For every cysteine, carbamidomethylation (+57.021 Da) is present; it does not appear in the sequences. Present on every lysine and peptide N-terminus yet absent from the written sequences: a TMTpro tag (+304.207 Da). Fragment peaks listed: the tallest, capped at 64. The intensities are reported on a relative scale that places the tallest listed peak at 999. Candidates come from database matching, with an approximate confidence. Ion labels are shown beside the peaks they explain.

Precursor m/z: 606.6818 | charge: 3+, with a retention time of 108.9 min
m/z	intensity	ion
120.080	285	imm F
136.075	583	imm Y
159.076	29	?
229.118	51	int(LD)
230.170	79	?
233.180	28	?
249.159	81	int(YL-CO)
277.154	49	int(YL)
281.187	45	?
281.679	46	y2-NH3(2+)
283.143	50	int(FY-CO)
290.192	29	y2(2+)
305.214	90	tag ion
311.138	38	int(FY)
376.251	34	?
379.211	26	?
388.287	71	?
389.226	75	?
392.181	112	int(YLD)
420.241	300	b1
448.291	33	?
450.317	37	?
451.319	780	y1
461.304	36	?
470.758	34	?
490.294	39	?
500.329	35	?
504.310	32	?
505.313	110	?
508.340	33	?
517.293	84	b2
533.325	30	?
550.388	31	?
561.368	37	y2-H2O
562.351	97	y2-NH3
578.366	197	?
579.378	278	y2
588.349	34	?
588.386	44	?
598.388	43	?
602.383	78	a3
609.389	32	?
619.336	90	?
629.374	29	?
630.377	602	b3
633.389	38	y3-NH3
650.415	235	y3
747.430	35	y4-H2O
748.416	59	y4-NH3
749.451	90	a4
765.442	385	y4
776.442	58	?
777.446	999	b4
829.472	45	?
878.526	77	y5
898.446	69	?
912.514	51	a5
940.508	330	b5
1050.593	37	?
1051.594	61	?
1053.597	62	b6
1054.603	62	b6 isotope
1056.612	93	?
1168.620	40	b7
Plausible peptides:
#1 DPLFYLDAQK (very strong)
Modified residues: only the fixed ones
Explained intensity: 79%
Backbone bonds with an ion: 9 of 9
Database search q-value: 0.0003
From protein: Long-chain fatty acid transport protein 4 (SLC27A4, Q6P1M0)
Position in protein: 613-622
Protein's organism: Homo sapiens
Observed mass: 1817.024 Da
Residues whose order the peaks leave open: none

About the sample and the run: Sample origin: Homo sapiens. The study asks how threonine and the tRNA t6A-modifying enzyme YRDC support elevated translation in glioblastoma stem cells. Proteomes of patient-derived glioblastoma stem cells grown in control or threonine-altered medium were compared using multiplexed TMTpro labelling. Cell pellets lysed in NP-40 buffer with protease and phosphatase inhibitors; 50 µg protein trypsin-digested, TMTpro labelled, fractionated, and analysed on an Orbitrap Fusion Lumos with MS2 acquisition. Recorded for this sample: strain: GSC456; material: glioblastoma stem cells; health: glioblastoma; fraction: 04. Digest: trypsin. Run on Orbitrap Fusion Lumos, fragmented with HCD.